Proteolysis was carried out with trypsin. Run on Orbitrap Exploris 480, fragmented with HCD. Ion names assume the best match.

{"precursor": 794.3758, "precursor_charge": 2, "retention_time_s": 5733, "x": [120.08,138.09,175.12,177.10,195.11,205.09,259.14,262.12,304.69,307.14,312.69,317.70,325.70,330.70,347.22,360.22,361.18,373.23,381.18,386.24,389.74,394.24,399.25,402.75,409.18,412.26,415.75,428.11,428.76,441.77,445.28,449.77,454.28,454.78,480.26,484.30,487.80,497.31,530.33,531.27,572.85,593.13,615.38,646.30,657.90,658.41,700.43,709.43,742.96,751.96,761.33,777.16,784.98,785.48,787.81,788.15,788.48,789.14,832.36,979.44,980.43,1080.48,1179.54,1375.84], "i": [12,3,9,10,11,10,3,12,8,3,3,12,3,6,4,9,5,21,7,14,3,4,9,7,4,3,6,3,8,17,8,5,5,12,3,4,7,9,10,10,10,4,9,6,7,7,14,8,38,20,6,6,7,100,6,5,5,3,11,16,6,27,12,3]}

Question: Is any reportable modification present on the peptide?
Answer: No, none to report.

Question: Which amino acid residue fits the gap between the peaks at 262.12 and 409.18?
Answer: Spacing 147.06 -> phenylalanine (F), residue mass 147.07.

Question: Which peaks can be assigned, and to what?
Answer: 175.12 y1 +R, 531.27 y5, 646.30 y6 +D, 761.33 y7 +D, 832.36 y8 +A, 979.44 y9 +F, 1080.48 y10 +T, 1179.54 y11 +V, 205.09 b2 +GF, 262.12 b3 +G, 409.18 b4 +F, 177.10 a2, 120.08 imm. F

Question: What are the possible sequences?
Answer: GFGFVTFADDGVAER [confident]

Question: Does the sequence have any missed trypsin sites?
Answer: None.

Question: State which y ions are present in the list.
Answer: y1, y5, y6, y7, y8, y9, y10 and y11.

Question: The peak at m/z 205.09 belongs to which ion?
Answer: mz=205.09; ion=b2; description=the first 2 residues (GF), charge 1+

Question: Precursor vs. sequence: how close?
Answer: The mass error is +0.3 ppm, as the calculated m/z is 794.3755.